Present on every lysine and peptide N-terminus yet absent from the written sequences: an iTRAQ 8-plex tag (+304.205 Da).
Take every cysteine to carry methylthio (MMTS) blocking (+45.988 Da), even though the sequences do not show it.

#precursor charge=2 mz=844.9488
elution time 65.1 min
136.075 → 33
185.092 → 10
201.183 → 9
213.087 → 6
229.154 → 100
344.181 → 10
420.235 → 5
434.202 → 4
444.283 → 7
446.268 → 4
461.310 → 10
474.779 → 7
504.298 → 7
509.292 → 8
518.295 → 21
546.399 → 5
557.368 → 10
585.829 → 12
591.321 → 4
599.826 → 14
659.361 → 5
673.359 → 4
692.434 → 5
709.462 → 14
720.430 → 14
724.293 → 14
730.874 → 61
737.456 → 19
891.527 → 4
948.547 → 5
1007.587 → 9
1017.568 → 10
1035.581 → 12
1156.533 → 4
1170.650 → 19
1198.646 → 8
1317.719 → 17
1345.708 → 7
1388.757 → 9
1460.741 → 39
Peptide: RLYPGGSYFDPL
Assignment confidence: firm, 99%
Modified residues: only the fixed ones; Molecular formula: C73[13C]7H117N18[15N]O21; Precursor error: -2.7 ppm; Intensity explained: 84%; Cleavages seen: 8 of 11; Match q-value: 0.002; Observed mass: 1687.883 Da; Termini: one end was not made by the enzyme; Order taken from the database: L2-Y3, P4-G5, P11-L12
Ions assigned: imm Y at 136.08; internal DP-CO at 185.09; internal DP at 213.09; y2 at 229.15; y3 at 344.18; b1 at 461.31; b6++ at 474.78; b7-H2O++ at 509.29; b7++ at 518.30; a2 at 546.40; b2-NH3 at 557.37; b8++ at 599.83; b9++ at 673.36; a3 at 709.46; b3-NH3 at 720.43; b10++ at 730.87; b3 at 737.46; b5 at 891.53; b6 at 948.55; a7 at 1007.59; b7-H2O at 1017.57; b7 at 1035.58; a8 at 1170.65; b8 at 1198.65; a9 at 1317.72; b9 at 1345.71; b10 at 1460.74

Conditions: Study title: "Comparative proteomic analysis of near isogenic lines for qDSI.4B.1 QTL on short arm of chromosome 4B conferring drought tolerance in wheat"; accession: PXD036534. Source species: Triticum aestivum. Sample conditions: strain: near-isogenic line pair qDSI.4B.1-8; material: flag leaf; time: 7 days after anthesis; fraction: 8. Protease for the digest: trypsin. Run on Q Exactive HF.